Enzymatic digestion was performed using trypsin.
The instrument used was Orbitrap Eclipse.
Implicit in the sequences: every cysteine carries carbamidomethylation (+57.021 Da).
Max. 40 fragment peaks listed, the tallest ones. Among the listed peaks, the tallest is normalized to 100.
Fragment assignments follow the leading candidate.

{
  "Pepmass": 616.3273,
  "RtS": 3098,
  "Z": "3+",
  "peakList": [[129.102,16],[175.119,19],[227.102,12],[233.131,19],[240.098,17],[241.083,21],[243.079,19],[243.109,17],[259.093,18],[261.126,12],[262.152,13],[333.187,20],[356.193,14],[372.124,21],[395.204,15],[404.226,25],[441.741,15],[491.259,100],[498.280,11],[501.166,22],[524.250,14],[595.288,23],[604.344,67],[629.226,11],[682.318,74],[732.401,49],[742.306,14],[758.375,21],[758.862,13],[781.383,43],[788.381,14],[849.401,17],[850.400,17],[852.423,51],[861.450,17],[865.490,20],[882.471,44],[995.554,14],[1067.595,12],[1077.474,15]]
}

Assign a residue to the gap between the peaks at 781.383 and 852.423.
The gap amounts to 71.040; the matching residue is alanine (A) at residue mass 71.037.

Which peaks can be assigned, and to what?
175.119 [y1] | 243.109 [b2] | 333.187 [b6-NH3 2+] | 356.193 [b3] | 395.204 [y3] | 441.741 [b8 2+] | 498.280 [b9 2+] | 524.250 [y4] | 595.288 [y5] | 682.318 [y6] | 781.383 [y7] | 852.423 [y8] | 882.471 [b8] | 995.554 [b9]

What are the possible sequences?
1. NQIKPTEAIAVSAEGYR - 99%

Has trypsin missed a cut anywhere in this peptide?
Missed sites: 0.

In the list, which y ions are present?
y1, y3, y4, y5, y6, y7 and y8.